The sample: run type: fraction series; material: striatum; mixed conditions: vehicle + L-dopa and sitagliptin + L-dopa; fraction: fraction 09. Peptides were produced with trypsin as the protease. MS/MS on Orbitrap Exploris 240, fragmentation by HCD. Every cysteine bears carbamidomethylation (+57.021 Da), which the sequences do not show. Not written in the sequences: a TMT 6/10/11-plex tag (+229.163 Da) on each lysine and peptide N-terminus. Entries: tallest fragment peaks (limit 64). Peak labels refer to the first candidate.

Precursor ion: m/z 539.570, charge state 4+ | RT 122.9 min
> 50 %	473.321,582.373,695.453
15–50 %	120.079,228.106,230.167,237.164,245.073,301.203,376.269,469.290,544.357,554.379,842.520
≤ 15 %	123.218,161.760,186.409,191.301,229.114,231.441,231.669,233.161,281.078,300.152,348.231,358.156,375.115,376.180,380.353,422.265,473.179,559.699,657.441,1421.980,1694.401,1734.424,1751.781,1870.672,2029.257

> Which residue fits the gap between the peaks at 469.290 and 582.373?
It works out to 113.083, which fits leucine or isoleucine (L/I) (residue mass 113.084).

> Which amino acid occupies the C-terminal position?
K, lysine.

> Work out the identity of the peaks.
y1 376.269, y2 473.321, y2(2+) 237.164, y3 544.357, y4 657.441, b1 301.203, b3 469.290, b4 582.373, b5 695.453, b6 842.520, a4 554.379, int. ID 229.114, int. DE 245.073, int. LDA 300.152, int. IDE 358.156, int. FID 376.180, int. DELD 473.179, Imm-F 120.079, intact tag 230.167

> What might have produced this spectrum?
APAIIFIDELDAIAPK, probability 99%